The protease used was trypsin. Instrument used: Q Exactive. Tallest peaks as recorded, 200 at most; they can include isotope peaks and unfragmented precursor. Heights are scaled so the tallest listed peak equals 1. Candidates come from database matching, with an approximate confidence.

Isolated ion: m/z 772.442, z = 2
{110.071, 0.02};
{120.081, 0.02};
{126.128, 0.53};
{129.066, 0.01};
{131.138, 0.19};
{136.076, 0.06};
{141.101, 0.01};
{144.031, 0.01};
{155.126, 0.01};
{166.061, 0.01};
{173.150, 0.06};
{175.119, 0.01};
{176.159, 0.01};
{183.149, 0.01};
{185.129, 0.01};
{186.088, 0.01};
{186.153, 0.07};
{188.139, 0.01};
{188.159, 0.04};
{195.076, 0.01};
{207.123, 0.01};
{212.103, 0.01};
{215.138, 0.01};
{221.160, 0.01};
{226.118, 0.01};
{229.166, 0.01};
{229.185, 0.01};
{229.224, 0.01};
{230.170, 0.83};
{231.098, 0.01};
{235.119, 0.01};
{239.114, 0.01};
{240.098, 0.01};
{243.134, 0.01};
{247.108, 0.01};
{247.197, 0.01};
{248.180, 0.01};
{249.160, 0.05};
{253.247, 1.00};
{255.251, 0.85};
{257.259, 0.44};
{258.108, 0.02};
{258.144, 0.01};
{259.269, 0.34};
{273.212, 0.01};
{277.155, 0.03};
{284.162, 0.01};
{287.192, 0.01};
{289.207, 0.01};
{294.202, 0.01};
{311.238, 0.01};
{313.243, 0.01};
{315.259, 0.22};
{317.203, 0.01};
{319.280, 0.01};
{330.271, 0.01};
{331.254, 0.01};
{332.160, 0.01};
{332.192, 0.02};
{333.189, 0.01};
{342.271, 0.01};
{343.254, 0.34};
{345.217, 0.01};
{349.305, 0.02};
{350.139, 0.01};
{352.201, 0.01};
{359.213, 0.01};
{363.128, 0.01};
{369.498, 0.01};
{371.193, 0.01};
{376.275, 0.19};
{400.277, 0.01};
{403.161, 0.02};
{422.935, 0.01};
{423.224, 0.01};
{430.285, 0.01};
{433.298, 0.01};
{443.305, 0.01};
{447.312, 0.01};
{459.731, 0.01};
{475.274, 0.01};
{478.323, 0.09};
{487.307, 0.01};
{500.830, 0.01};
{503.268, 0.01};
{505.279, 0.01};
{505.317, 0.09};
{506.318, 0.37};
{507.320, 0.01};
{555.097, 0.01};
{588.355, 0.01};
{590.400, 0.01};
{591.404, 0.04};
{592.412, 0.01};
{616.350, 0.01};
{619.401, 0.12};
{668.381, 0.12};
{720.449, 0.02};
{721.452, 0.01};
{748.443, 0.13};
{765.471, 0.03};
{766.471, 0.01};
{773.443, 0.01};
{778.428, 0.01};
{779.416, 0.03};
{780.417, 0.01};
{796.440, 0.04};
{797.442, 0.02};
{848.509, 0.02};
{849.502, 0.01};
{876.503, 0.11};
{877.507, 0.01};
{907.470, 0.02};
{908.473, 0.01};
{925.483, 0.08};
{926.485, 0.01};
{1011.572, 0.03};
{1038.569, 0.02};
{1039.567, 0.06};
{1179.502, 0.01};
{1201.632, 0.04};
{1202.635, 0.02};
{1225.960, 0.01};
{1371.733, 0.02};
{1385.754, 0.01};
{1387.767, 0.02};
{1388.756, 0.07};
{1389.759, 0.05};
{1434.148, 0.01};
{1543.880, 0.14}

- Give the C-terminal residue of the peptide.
  K = lysine.

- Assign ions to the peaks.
  376.275 is y(1) | 505.317 is y(2) | 668.381 is y(3) | 796.440 is y(4) | 925.483 is y(5) | 1038.569 is y(6) | 1201.632 is y(7) | 343.254 is b(1) | 506.318 is b(2) | 619.401 is b(3) | 748.443 is b(4) | 876.503 is b(5) | 1039.567 is b(6) | 487.307 is y(2)-H2O | 778.428 is y(4)-H2O | 779.416 is y(4)-NH3 | 907.470 is y(5)-H2O | 315.259 is a(1) | 478.323 is a(2) | 591.404 is a(3) | 720.449 is a(4) | 848.509 is a(5) | 1011.572 is a(6) | 1543.880 is precursor | 371.193 is int. IEQ | 136.076 is immonium Y | 230.170 is cleaved tag | 126.128 is tag reporter | 131.138 is tag reporter | 507.320 is b(2) iso1 | 592.412 is a(3) iso1 | 721.452 is a(4) iso1 | 780.417 is y(4)-NH3 iso1 | 797.442 is y(4) iso1 | 877.507 is b(5) iso1 | 908.473 is y(5)-H2O iso1 | 926.485 is y(5) iso1 | 1202.635 is y(7) iso1

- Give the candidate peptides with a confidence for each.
    [TMT6plex]-LYIEQYEK[TMT6plex], probability 99%

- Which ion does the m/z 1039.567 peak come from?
  The annotation at m/z 1039.567 is b(6), which stands for the first 6 residues (LYIEQY), charge 1+.

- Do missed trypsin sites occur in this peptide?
  No missed cleavages.

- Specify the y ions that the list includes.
  y1, y2, y3, y4, y5, y6 and y7.

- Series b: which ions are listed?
  b1, b2, b3, b4, b5 and b6.